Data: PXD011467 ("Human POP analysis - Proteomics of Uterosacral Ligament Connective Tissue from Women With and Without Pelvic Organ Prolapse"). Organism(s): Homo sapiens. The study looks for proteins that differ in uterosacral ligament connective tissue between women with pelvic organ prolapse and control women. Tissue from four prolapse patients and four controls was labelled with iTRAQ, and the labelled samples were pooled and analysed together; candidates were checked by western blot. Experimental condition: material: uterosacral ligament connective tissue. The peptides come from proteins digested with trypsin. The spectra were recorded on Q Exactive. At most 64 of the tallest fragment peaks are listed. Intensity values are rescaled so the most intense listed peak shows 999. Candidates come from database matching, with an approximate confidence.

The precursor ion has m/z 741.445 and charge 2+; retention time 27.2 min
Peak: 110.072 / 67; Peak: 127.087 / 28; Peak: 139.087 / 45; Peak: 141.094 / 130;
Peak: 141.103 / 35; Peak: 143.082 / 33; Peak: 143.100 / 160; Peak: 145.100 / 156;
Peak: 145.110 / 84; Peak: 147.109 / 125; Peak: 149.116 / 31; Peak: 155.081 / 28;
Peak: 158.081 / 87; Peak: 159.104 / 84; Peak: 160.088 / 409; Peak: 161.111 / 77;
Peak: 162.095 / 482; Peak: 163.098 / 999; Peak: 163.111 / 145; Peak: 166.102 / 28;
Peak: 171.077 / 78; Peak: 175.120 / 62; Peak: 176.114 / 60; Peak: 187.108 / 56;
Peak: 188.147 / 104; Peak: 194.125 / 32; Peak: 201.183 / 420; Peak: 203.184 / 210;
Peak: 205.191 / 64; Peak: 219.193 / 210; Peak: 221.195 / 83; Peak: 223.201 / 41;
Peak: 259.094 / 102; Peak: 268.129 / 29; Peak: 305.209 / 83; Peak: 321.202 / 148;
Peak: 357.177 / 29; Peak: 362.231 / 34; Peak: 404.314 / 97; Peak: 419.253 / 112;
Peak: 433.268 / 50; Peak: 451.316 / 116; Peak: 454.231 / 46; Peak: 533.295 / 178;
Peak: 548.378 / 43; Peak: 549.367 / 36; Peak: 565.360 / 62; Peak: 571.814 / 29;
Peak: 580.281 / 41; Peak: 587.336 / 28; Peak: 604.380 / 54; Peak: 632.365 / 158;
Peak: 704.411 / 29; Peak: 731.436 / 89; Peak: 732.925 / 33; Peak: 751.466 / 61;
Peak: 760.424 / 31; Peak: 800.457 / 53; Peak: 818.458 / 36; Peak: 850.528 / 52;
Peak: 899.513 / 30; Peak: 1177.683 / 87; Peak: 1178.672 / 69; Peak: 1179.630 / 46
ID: (+304.21)-NNVVSVNK(+304.21)
Confidence: high
Close rivals: none close
Theoretical neutral mass: 1480.8823 Da; Protein: Transforming growth factor-beta-induced protein ig-h3 (TGFBI, Q15582); Residues: 603-610; Order taken from the database: none
Assignments: 305.21 cleaved tag, 419.25 b1+, 451.32 y1+, 533.30 b2+, 565.36 y2+, 632.37 b3+, 731.44 b4+, 732.93 prec-NH3++, 751.47 y4+, 800.46 b5-H2O+, 818.46 b5+, 850.53 y5+, 899.51 b6-H2O+